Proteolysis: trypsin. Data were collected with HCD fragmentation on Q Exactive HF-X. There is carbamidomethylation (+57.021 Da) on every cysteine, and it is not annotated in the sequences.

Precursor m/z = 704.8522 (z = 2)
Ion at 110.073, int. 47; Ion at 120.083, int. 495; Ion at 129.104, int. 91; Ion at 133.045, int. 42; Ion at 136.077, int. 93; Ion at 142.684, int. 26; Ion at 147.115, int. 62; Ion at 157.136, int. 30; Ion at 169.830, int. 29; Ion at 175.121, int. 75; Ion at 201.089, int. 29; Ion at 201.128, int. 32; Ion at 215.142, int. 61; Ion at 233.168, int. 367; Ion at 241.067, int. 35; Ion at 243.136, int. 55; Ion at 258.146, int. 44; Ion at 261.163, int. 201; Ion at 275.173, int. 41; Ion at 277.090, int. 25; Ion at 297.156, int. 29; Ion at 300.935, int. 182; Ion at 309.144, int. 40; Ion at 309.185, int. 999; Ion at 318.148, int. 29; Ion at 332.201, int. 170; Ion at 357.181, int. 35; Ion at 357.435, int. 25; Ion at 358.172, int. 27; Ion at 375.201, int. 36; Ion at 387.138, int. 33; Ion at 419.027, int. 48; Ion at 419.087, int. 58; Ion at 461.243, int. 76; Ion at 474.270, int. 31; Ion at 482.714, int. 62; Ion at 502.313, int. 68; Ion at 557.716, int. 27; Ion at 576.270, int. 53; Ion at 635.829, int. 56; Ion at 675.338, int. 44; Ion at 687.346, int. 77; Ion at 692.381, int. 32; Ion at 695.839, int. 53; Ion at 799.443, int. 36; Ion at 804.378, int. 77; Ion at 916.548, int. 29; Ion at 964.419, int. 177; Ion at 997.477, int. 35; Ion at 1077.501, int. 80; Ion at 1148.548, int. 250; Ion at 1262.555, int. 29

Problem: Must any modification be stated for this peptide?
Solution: Modifications to report: none.

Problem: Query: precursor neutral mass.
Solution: From (m/z − 1.00728) × 2 we get 1407.690 Da.

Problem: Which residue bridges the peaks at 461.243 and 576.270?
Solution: gap=115.027; residue=aspartate (D); residue mass=115.027

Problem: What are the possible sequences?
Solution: FIALCEVDGEQK
ID confidence: confident
Other contenders: none in contention

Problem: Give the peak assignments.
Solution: 120.083 (imm. F), 129.104 (y1-H2O), 133.045 (imm. C(cam)), 147.115 (y1), 233.168 (a2), 258.146 (y2-NH3), 261.163 (b2), 275.173 (y2), 332.201 (b3), 461.243 (y4), 482.714 (y8^2), 576.270 (y5), 675.338 (y6), 695.839 (p-H2O^2), 804.378 (y7), 964.419 (y8), 1077.501 (y9), 1148.548 (y10)

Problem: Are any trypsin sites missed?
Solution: Zero missed sites.

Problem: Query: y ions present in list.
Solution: y1, y2, y4, y5, y6, y7, y8, y9 and y10.

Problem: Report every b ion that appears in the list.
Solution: b2 and b3.